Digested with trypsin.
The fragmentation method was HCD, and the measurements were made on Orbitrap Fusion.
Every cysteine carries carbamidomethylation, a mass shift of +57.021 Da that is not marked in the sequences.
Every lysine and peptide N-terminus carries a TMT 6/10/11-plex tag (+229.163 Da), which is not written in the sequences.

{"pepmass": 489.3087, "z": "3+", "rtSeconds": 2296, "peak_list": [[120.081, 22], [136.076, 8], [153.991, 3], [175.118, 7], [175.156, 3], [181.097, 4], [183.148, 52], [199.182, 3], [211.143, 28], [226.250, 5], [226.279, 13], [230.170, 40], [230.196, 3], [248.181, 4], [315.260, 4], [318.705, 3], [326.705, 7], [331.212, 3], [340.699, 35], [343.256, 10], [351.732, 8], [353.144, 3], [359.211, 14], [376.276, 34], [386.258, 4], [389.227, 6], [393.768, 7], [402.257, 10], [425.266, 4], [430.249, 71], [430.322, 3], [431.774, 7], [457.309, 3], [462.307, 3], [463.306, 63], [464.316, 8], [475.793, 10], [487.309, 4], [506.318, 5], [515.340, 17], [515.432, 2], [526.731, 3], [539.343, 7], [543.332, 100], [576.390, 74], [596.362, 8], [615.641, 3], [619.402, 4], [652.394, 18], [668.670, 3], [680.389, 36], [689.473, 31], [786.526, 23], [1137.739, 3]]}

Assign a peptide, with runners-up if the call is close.
EAIHPLLSK
Certainty: firm, 99%

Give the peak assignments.
183.148: int(PL-CO), 211.143: int(PL), 230.170: cleaved tag, 340.699: b4 2+, 359.211: b1, 376.276: y1, 389.227: b5 2+, 393.768: y5 2+, 402.257: a2, 430.249: b2, 463.306: y2, 515.340: a3, 543.332: b3, 576.390: y3, 652.394: a4, 680.389: b4, 689.473: y4, 786.526: y5

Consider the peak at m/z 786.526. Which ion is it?
The identity of the m/z 786.526 peak is y5: the last 5 residues (PLLSK), charge 1+.

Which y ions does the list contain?
y1, y2, y3, y4 and y5.

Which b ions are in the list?
b1, b2, b3, b4 and b5.

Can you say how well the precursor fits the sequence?
m/z calculated: 489.3096. Resulting error: -1.9 ppm.